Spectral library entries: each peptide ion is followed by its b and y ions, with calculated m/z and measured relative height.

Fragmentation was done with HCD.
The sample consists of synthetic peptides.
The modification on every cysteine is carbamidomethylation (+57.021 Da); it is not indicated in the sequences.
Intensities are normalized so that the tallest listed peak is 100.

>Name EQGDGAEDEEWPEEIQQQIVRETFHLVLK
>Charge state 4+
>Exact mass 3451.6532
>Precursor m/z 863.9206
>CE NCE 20
147.1128 -> I=3.1 "y1", 258.1085 -> I=7.2 "b2", 260.1969 -> I=2.3 "y2",
430.1569 -> I=4.0 "b4", 558.2155 -> I=3.3 "b6", 687.2580 -> I=2.5 "b7",
736.4109 -> I=77.6 "y18+++", 798.4374 -> I=27.7 "y19+++", 802.2850 -> I=2.8 "b8",
805.9725 -> I=7.1 "y13++", 841.4516 -> I=4.8 "y20+++", 870.0018 -> I=10.8 "y14++",
884.4658 -> I=6.2 "y21+++", 922.8081 -> I=11.7 "y22+++", 926.5438 -> I=12.0 "y15++",
931.3276 -> I=3.9 "b9", 965.8223 -> I=19.1 "y23+++", 989.5013 -> I=4.1 "y24+++",
991.0651 -> I=8.4 "y16++", 1008.5085 -> I=12.8 "y25+++", 1055.5864 -> I=7.4 "y17++",
1060.3701 -> I=29.6 "b10", 1065.8579 -> I=15.6 "y27+++", 1104.1128 -> I=100.0 "y18++",
1197.1525 -> I=9.3 "y19++", 1246.4495 -> I=13.5 "b11", 1261.6737 -> I=3.3 "y20++"
END

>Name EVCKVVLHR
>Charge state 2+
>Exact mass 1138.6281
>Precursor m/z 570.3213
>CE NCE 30
175.1190 -> I=43.3 "y1", 229.1183 -> I=9.3 "b2", 312.1779 -> I=24.1 "y2",
376.2505 -> I=9.4 "y6++", 389.1489 -> I=8.3 "b3", 425.2619 -> I=34.3 "y3",
456.2658 -> I=95.5 "y7++", 505.8000 -> I=16.4 "y8++", 517.2439 -> I=3.2 "b4",
524.3303 -> I=84.2 "y4", 616.3123 -> I=13.2 "b5", 623.3987 -> I=100.0 "y5",
715.3807 -> I=3.7 "b6", 751.4937 -> I=55.0 "y6", 828.4648 -> I=2.9 "b7",
911.5244 -> I=56.3 "y7", 965.5237 -> I=10.6 "b8"
END

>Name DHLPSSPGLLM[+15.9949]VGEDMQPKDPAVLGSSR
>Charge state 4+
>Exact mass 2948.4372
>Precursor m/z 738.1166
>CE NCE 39
175.1190 -> I=29.9 "y1", 253.0931 -> I=62.1 "b2", 262.1510 -> I=4.3 "y2",
349.1830 -> I=4.2 "y3", 366.1772 -> I=68.4 "b3", 396.1878 -> I=3.3 "b8++",
406.2045 -> I=17.5 "y4", 452.7298 -> I=5.7 "b9++", 509.2718 -> I=4.8 "b10++",
519.2885 -> I=19.9 "y5", 563.8144 -> I=7.5 "y11++", 618.3569 -> I=6.5 "y6",
637.2940 -> I=12.8 "b6", 693.3639 -> I=4.5 "y13++", 786.4468 -> I=100.0 "y8",
791.3682 -> I=31.7 "b8", 815.3987 -> I=4.2 "y15++", 843.9094 -> I=14.9 "y16++",
893.4436 -> I=9.0 "y17++", 901.4738 -> I=16.9 "y9", 904.4523 -> I=25.9 "b9",
966.9613 -> I=4.2 "y18++", 1017.5364 -> I=8.2 "b10", 1029.5687 -> I=8.4 "y10",
1126.6215 -> I=46.9 "y11", 1385.7206 -> I=3.7 "y13"
END

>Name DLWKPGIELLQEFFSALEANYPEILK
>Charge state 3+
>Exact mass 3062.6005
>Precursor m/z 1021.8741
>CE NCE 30
147.1128 -> I=19.3 "y1", 229.1183 -> I=9.6 "b2", 260.1969 -> I=26.2 "y2",
373.2809 -> I=11.2 "y3", 415.1976 -> I=25.6 "b3", 470.2504 -> I=1.5 "b8++",
502.3235 -> I=3.5 "y4", 526.7924 -> I=7.5 "b9++", 543.2925 -> I=5.1 "b4",
583.3344 -> I=6.8 "b10++", 599.3763 -> I=100.0 "y5", 647.3637 -> I=7.5 "b11++",
697.3668 -> I=1.1 "b6", 711.8850 -> I=20.8 "b12++", 762.4396 -> I=30.0 "y6",
785.4192 -> I=5.0 "b13++", 810.4509 -> I=9.1 "b7", 876.4825 -> I=34.3 "y7",
902.4694 -> I=3.2 "b15++", 937.9880 -> I=1.3 "b16++", 939.4935 -> I=17.2 "b8",
947.5197 -> I=57.2 "y8", 994.5300 -> I=4.0 "b17++", 1052.5775 -> I=21.1 "b9",
1076.5623 -> I=55.7 "y9", 1165.6616 -> I=18.1 "b10", 1189.6464 -> I=34.6 "y10",
1260.6835 -> I=16.7 "y11", 1293.7201 -> I=8.4 "b11", 1347.7155 -> I=24.3 "y12",
1422.7627 -> I=10.2 "b12", 1494.7838 -> I=9.6 "y13", 1569.8312 -> I=3.6 "b13",
1641.8523 -> I=3.8 "y14"
END

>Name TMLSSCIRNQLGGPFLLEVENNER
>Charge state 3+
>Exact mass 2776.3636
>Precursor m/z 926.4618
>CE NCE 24
175.1190 -> I=9.2 "y1", 233.0954 -> I=65.2 "b2", 346.1795 -> I=17.0 "b3",
532.2474 -> I=21.7 "y4", 532.2548 -> I=21.7 "b9++", 596.2841 -> I=24.9 "b10++",
652.8261 -> I=11.5 "b11++", 661.2900 -> I=40.6 "y5", 680.3488 -> I=41.2 "y11++",
681.3369 -> I=8.3 "b12++", 708.8595 -> I=9.2 "y12++", 709.8476 -> I=6.3 "b13++",
760.3584 -> I=50.7 "y6", 831.9081 -> I=29.2 "b15++", 888.4502 -> I=27.3 "b16++",
889.4010 -> I=92.4 "y7", 944.9922 -> I=9.7 "b17++", 949.4594 -> I=9.4 "b8",
993.0136 -> I=19.6 "y17++", 1002.4850 -> I=100.0 "y8", 1009.5135 -> I=9.2 "b18++",
1115.5691 -> I=25.1 "y9", 1129.5709 -> I=13.6 "y19++", 1173.0869 -> I=16.9 "y20++",
1191.5609 -> I=10.8 "b10", 1216.6030 -> I=49.6 "y21++", 1273.1450 -> I=52.0 "y22++",
1304.6449 -> I=21.9 "b11", 1359.6903 -> I=12.4 "y11", 1361.6664 -> I=17.1 "b12",
1416.7118 -> I=8.1 "y12", 1418.6879 -> I=29.4 "b13", 1473.7333 -> I=22.6 "y13"
END

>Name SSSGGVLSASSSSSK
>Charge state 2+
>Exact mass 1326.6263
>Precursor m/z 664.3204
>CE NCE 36
147.1128 -> I=3.9 "y1", 175.0713 -> I=16.4 "b2", 234.1448 -> I=11.4 "y2",
262.1034 -> I=2.1 "b3", 319.1248 -> I=0.9 "b4", 321.1768 -> I=18.1 "y3",
376.1463 -> I=8.8 "b5", 408.2089 -> I=20.4 "y4", 475.2147 -> I=6.0 "b6",
495.2409 -> I=22.1 "y5", 582.2729 -> I=38.1 "y6", 588.2988 -> I=1.0 "b7",
653.3101 -> I=40.4 "y7", 740.3421 -> I=97.6 "y8", 853.4261 -> I=100.0 "y9",
952.4946 -> I=12.7 "y10", 1009.5161 -> I=13.4 "y11", 1066.5375 -> I=17.8 "y12",
1153.5696 -> I=10.3 "y13"
END

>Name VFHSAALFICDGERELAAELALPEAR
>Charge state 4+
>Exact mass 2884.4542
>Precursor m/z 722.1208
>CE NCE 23
175.1190 -> I=3.0 "y1", 236.6293 -> I=12.6 "y4++", 246.1561 -> I=3.7 "y2",
293.1714 -> I=5.3 "y5++", 385.2320 -> I=3.8 "y7++", 472.2514 -> I=100.0 "y4",
493.7766 -> I=2.5 "b9++", 542.2722 -> I=1.7 "b5", 573.7919 -> I=1.6 "b10++",
585.3355 -> I=34.7 "y5", 615.9699 -> I=3.4 "b16+++", 639.6490 -> I=13.1 "b17+++",
656.3726 -> I=49.2 "y6", 663.3280 -> I=13.0 "b18+++", 706.3422 -> I=24.7 "b19+++",
726.3933 -> I=5.2 "b7", 744.0369 -> I=17.9 "b20+++", 767.7159 -> I=13.4 "b21+++",
769.4567 -> I=11.8 "y7", 784.4255 -> I=2.0 "y14++", 866.9092 -> I=4.4 "b15++",
870.4498 -> I=4.0 "y16++", 873.4617 -> I=4.7 "b8", 898.4993 -> I=4.4 "y8",
923.4512 -> I=9.9 "b16++", 950.4651 -> I=3.6 "y17++", 958.9698 -> I=19.4 "b17++",
986.5458 -> I=3.6 "b9", 994.4883 -> I=14.1 "b18++", 1059.0096 -> I=41.6 "b19++",
1115.5516 -> I=6.2 "b20++", 1151.0703 -> I=11.0 "b21++"
END

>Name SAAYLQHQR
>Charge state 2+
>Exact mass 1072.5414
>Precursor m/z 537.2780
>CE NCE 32
159.0764 -> I=62.1 "b2", 175.1190 -> I=14.8 "y1", 230.1135 -> I=61.6 "b3",
284.6512 -> I=2.1 "y4++", 303.1775 -> I=24.8 "y2", 341.1932 -> I=15.9 "y5++",
393.1768 -> I=20.0 "b4", 422.7249 -> I=41.0 "y6++", 440.2365 -> I=51.1 "y3",
458.2434 -> I=64.9 "y7++", 493.7620 -> I=16.7 "y8++", 506.2609 -> I=5.4 "b5",
568.2950 -> I=85.6 "y4", 634.3195 -> I=1.6 "b6", 681.3791 -> I=100.0 "y5",
771.3784 -> I=3.8 "b7", 844.4424 -> I=61.7 "y6", 899.4370 -> I=3.8 "b8",
915.4796 -> I=51.3 "y7", 986.5167 -> I=1.7 "y8"
END

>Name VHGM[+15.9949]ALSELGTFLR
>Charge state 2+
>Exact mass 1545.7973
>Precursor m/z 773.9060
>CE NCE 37
175.1190 -> I=22.4 "y1", 237.1346 -> I=100.0 "b2", 288.2030 -> I=3.0 "y2",
294.1561 -> I=29.8 "b3", 418.2372 -> I=3.2 "y7++", 435.2714 -> I=4.9 "y3",
441.1915 -> I=7.5 "b4", 512.2286 -> I=5.0 "b5", 536.3191 -> I=2.7 "y4",
593.3406 -> I=14.1 "y5", 625.3126 -> I=2.1 "b6", 706.4246 -> I=21.4 "y6",
712.3447 -> I=1.2 "b7", 724.3718 -> I=33.0 "y13++", 835.4672 -> I=10.5 "y7",
841.3873 -> I=1.3 "b8", 922.4993 -> I=40.3 "y8", 1011.4928 -> I=0.7 "b10",
1035.5834 -> I=26.3 "y9", 1106.6205 -> I=36.2 "y10", 1253.6559 -> I=3.5 "y11",
1310.6772 -> I=16.2 "y12"
END

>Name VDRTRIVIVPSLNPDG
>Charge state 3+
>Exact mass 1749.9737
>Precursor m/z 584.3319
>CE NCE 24
191.0663 -> I=0.3 "y2", 288.1190 -> I=33.3 "y3", 402.1619 -> I=2.0 "y4",
477.2982 -> I=0.4 "b8++", 526.8324 -> I=3.5 "b9++", 575.3588 -> I=0.8 "b10++",
618.8748 -> I=5.8 "b11++", 675.4168 -> I=16.9 "b12++", 732.4383 -> I=100.0 "b13++"
END

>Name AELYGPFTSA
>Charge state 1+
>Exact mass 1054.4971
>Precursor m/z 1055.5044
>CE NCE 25
201.0870 -> I=2.2 "b2", 278.1347 -> I=6.8 "y3", 314.1711 -> I=11.4 "b3",
477.2344 -> I=3.9 "b4", 522.2559 -> I=93.6 "y5", 534.2559 -> I=10.3 "b5",
579.2773 -> I=100.0 "y6", 631.3086 -> I=3.5 "b6", 742.3406 -> I=42.6 "y7",
778.3770 -> I=21.8 "b7", 855.4247 -> I=20.0 "y8", 879.4247 -> I=35.0 "b8",
966.4567 -> I=15.0 "b9", 984.4673 -> I=2.1 "y9"
END